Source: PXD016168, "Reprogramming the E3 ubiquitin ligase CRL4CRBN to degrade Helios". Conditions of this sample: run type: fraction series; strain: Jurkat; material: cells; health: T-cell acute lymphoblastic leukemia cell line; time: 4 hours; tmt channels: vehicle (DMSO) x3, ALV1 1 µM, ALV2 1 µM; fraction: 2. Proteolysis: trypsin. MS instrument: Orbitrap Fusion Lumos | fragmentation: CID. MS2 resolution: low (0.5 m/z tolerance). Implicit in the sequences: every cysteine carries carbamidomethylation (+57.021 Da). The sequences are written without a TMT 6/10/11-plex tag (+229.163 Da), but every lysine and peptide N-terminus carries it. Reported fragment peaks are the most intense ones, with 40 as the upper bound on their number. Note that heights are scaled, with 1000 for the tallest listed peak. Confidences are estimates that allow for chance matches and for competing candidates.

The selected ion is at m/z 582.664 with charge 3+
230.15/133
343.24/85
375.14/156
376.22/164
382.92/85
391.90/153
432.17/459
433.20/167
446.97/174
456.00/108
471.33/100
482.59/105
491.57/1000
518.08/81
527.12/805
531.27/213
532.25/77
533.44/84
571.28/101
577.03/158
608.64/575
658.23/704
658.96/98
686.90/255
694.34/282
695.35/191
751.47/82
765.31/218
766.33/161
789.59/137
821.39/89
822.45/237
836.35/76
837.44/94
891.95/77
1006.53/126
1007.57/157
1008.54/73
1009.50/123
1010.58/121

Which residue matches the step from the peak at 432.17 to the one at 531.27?
The two peaks differ by 99.10; this matches valine (V), residue mass 99.07.

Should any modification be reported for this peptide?
The answer is no.

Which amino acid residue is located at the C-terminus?
R, that is, arginine.

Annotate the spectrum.
375.14 [y3 +EAR], 432.17 [y4 +G], 531.27 [y5 +V], 694.34 [y6 +Y], 765.31 [y7 +A], 836.35 [y8 +A], 533.44 [y10 2+ +TQ], 343.24 [b1 +L], 471.33 [b2 +Q], 391.90 [b5 2+ +PLT], 491.57 [b7 2+ +QA], 527.12 [b8 2+ +A], 608.64 [b9 2+ +Y], 658.23 [b10 2+ +V], 433.20 [y4 iso1], 532.25 [y5 iso1]

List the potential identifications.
{"LQPLTQAAYVGEAR": "99%"}

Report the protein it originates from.
Programmed cell death protein 7 (PDCD7, Q8N8D1), residues 223 to 236.

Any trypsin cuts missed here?
There are none.

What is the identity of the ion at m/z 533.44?
Peak at m/z 533.44, assigned y10 2+: the last 10 residues (TQAAYVGEAR), charge 2+.